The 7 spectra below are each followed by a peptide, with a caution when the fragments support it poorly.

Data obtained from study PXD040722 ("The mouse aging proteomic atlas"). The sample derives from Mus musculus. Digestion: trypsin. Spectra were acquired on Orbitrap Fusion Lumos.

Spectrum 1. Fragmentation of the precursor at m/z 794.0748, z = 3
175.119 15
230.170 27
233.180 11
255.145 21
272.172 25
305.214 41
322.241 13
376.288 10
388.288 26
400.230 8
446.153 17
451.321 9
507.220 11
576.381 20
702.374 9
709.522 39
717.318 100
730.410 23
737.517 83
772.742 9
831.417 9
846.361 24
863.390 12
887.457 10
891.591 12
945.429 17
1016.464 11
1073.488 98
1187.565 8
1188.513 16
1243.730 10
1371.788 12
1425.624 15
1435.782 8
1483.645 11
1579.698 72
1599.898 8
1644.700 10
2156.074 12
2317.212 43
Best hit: [+304.2071]-K[+304.2071]PGP[+15.9949]GMN[+0.9840]GAVEPC[+45.9877]AQPR (favoured); or [+304.2071]-K[+304.2071]PGPGM[+15.9949]N[+0.9840]GAVEPC[+45.9877]AQPR (outside chance)
Protein: Na(+)/H(+) exchange regulatory cofactor NHE-RF3 (Pdzk1, Q9JIL4)
Observed mass: 2379.203 Da
Peaks accounted for for the first candidate: y1 at 175.12, y2-NH3 at 255.15, y2 at 272.17, intact tag at 305.21, y3 at 400.23, PC[+45.9877]AQ internal at 446.15, a1 at 709.52, y6 at 717.32, b1 at 737.52, y7 at 846.36, b3 at 891.59, y8 at 945.43, y9 at 1016.46, y10 at 1073.49, y11 at 1188.51, b9 at 1435.78

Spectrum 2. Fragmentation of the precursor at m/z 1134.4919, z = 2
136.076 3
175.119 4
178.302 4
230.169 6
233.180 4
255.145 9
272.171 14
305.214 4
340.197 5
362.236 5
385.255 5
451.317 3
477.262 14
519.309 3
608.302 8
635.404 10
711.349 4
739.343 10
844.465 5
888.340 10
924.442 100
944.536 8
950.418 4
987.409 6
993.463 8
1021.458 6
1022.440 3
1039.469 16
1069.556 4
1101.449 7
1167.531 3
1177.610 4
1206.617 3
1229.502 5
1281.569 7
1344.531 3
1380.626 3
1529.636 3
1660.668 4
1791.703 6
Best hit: [+304.2071]-GDMMC[+45.9877]VNQN[+0.9840]GGYLC[+45.9877]IPR (probable)
Protein: Fibulin-5 (Fbln5, Q9WVH9)
Observed mass: 2266.969 Da
Peaks accounted for: Imm-Y at 136.08, y1 at 175.12, y2-NH3 at 255.15, y2 at 272.17, intact tag at 305.21, b1 at 362.24, y3 at 385.26, b2 at 477.26, b3 at 608.30, a4 at 711.35, b4 at 739.34, b5 at 888.34, y8 at 924.44, b6 at 987.41, y9-NH3 at 1022.44, y9 at 1039.47, b7 at 1101.45, y10 at 1167.53, b8 at 1229.50, y11 at 1281.57, b9 at 1344.53, y12 at 1380.63, y13 at 1529.64, y14 at 1660.67, y15 at 1791.70

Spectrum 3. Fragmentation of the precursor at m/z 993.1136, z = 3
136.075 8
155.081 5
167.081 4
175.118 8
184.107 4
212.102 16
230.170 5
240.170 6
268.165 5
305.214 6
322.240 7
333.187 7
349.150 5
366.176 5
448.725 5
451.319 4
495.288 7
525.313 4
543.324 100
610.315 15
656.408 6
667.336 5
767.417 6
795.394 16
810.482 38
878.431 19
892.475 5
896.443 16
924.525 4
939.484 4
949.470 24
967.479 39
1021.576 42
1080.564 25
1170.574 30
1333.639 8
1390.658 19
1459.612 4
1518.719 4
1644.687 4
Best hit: [+304.2071]-W[+3.9949]DGQTAIC[+45.9877]DDGAGYC[+45.9877]PNPGIPIGTR (uncertain)
Observed mass: 2976.319 Da
Peaks accounted for: Imm-Y at 136.08, PG internal at 155.08, y1 at 175.12, PN-CO internal at 184.11, PN internal at 212.10, PGI internal at 268.17, intact tag at 305.21, y3 at 333.19, GAGY internal at 349.15, PNPG internal at 366.18, b1 at 495.29, y5-H2O at 525.31, y5 at 543.32, b2 at 610.32, y6 at 656.41, b3 at 667.34, b4 at 795.39, y8 at 810.48, b5-H2O at 878.43, b5 at 896.44, y9 at 924.53, a6 at 939.48, b6-H2O at 949.47, b6 at 967.48, y10 at 1021.58, b7 at 1080.56, y11 at 1170.57, y12 at 1333.64, y13 at 1390.66, b10 at 1459.61, y15 at 1518.72, b13 at 1644.69

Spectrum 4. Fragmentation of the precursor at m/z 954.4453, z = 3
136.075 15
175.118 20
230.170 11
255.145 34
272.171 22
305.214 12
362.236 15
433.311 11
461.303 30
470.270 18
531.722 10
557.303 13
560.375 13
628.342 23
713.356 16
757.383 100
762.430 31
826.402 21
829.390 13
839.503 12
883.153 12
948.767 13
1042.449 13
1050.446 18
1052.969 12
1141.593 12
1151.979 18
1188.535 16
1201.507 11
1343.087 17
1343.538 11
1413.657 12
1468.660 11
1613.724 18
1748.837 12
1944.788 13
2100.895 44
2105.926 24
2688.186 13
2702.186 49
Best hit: [+304.2071]-GVVSDNC[+45.9877]YPFSGREQN[+0.9840]EASPTPR (probable)
Protein: Tubulointerstitial nephritis antigen-like (Tinagl1, Q99JR5)
Observed mass: 2860.314 Da
Peaks accounted for: Imm-Y at 136.08, y1 at 175.12, y2-NH3 at 255.15, y2 at 272.17, intact tag at 305.21, b1 at 362.24, a2 at 433.31, b2 at 461.30, y4 at 470.27, y5 at 557.30, b3 at 560.38, y6 at 628.34, y7 at 757.38, b5 at 762.43, parent-NH3 3+ at 948.77, y18 2+ at 1050.45, b16 2+ at 1052.97, b8 at 1188.54

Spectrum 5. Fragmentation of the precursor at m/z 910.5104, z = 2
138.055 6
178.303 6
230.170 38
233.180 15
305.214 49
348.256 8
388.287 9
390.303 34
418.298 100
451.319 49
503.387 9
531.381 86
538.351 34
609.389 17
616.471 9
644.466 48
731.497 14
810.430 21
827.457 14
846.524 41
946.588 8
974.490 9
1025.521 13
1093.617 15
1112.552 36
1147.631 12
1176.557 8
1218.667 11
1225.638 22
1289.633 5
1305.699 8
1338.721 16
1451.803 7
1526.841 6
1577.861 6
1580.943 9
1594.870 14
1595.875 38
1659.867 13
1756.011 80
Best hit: [TMTpro]-LLLSDM[Oxidation]W[Dioxidation]ASK[TMTpro] (probable)
Share of listed intensity explained: 70%
Bonds covered: 9 of 9
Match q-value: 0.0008
Protein: Plakophilin-1 (Pkp1, P97350)
Observed mass: 1819.006 Da
Peaks accounted for: intact tag at 305.21, a1 at 390.30, b1 at 418.30, y1 at 451.32, a2 at 503.39, b2 at 531.38, y2 at 538.35, y3 at 609.39, a3 at 616.47, b3 at 644.47, b4 at 731.50, y4-NH3 at 810.43, y4 at 827.46, b5 at 846.52, y5 at 974.49, y6-CH4SO at 1025.52, y7-CH4SO at 1112.55, b7-CH4SO at 1147.63, y7 at 1176.56, b8-CH4SO at 1218.67, y8-CH4SO at 1225.64, y8 at 1289.63, b9-CH4SO at 1305.70, y9-CH4SO at 1338.72

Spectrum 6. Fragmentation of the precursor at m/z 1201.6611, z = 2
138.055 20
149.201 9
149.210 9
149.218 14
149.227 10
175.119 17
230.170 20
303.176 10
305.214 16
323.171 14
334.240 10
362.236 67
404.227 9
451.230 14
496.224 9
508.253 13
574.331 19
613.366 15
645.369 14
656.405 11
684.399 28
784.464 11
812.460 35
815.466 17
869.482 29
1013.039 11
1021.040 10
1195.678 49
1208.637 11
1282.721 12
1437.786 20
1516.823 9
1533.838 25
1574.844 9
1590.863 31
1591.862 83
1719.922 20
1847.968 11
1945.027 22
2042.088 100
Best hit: [TMTpro]-GPPGAQGPPGSP[Oxidation]GPLGIAGLTGAR (favoured)
Observed mass: 2401.308 Da
Peaks accounted for: y1 at 175.12, y3 at 303.18, intact tag at 305.21, PPGA internal at 323.17, a1 at 334.24, b1 at 362.24, y4 at 404.23, PPGAQ internal at 451.23, PPGAQG internal at 508.25, y6 at 574.33, b4 at 613.37, y7 at 645.37, a5 at 656.41, b5 at 684.40, a6 at 784.46, b6 at 812.46, y9 at 815.47, b7 at 869.48, y23 2+ at 1021.04, y13 at 1195.68, y14 at 1282.72, y17-NH3 at 1516.82, y17 at 1533.84, y18 at 1590.86

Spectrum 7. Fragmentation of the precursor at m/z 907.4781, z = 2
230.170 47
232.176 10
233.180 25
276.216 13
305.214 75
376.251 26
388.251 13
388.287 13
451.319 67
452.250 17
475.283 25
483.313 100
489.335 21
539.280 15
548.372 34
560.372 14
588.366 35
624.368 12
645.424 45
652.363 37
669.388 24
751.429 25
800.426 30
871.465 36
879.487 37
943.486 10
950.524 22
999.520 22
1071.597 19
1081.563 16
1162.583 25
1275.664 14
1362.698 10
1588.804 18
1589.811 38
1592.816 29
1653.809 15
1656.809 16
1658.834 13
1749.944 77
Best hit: [TMTpro]-M[Oxidation]SIYQAMW[Dioxidation]K[TMTpro] (probable)
Share of listed intensity explained: 49%
Bonds covered: 8 of 8
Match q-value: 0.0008
Protein: Epiplakin (Eppk1, Q8R0W0)
Observed mass: 1812.942 Da
Peaks accounted for: intact tag at 305.21, y1 at 451.32, b1 at 452.25, b2-CH4SO at 475.28, b2 at 539.28, b3-CH4SO at 588.37, a3 at 624.37, b3 at 652.36, y2 at 669.39, b4-CH4SO at 751.43, y3 at 800.43, y4 at 871.47, b5-CH4SO at 879.49, b5 at 943.49, b6-CH4SO at 950.52, y5 at 999.52, b7-CH4SO at 1081.56, y6 at 1162.58, y7 at 1275.66, y8 at 1362.70